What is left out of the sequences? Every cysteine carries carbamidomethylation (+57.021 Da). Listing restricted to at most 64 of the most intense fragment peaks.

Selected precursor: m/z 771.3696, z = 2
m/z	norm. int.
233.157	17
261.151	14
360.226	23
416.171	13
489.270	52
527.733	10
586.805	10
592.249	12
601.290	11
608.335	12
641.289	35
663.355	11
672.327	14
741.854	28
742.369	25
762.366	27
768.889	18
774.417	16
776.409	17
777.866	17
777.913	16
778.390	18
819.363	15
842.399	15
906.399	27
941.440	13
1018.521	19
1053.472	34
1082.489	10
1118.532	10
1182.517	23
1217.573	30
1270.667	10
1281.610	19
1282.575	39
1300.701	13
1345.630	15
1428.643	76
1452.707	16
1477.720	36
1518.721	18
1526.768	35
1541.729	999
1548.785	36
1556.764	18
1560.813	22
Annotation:
mz,ion
601.29,y_5
672.33,y_6 +A
819.36,y_7 +M(ox)
906.40,y_8 +S
1053.47,y_9 +F
1182.52,y_10 +E
641.29,y_11^2+ +V
1428.64,y_12 +F
360.23,b_3 +IFV
489.27,b_4 +E
941.44,b_8
842.40,y_8-CH4SO
1217.57,y_11-CH4SO
762.37,prec-H2O^2+
1541.73,prec
Candidate: IFVEFSM(ox)ASETHK
Probability correct: 0.99
Mods: oxidation on M7; Theoretical neutral mass: 1540.7232 Da; Mass error: +1.0 ppm; Bond coverage: 8 of 12; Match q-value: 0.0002; Source protein: Poly(U)-binding-splicing factor PUF60 (Puf60, Q3UEB3); Organism: Mus musculus; Observed mass: 1540.725 Da; Residues whose order the peaks leave open: S9-K13

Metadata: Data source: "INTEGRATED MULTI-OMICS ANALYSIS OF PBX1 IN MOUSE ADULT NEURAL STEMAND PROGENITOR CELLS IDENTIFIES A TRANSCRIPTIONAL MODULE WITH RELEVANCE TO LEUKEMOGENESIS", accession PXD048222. organism=Mus musculus. The protease here was trypsin. Instrument: timsTOF Pro 2. Fragment peaks have been charge-reduced to 1+ wherever their charge could be determined.